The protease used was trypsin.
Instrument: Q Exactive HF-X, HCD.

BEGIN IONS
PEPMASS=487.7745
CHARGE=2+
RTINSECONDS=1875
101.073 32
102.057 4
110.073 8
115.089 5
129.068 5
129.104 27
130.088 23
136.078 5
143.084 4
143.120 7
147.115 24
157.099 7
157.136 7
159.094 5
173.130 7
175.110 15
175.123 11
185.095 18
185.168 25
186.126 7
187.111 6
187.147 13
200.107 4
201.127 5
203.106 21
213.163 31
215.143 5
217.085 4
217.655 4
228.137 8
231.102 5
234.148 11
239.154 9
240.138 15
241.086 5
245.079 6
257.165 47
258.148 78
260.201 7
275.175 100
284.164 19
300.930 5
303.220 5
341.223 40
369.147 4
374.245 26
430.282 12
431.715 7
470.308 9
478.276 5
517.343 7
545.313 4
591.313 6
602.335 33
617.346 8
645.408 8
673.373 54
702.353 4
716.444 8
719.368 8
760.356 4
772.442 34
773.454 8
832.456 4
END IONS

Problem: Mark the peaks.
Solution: y1 +R 175.12 | y4 +AIA 430.28 | y5 +D 545.31 | y6 +G 602.34 | y7 +A 673.37 | y8 +V 772.44 | b2 +TT 203.11 | b2-H2O 185.10 | b3-H2O 284.16 | a2 175.11 | internal-VAG 228.14

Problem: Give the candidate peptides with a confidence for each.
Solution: TTVAGDAIAR
Probability: 0.99

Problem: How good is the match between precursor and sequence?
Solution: Against the calculated m/z of 487.7669, the error is +15.6 ppm.

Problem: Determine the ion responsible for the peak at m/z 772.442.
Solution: Peak at m/z 772.442, assigned y8: the last 8 residues (VAGDAIAR), charge 1+.

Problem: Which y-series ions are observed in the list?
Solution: y1, y4, y5, y6, y7 and y8.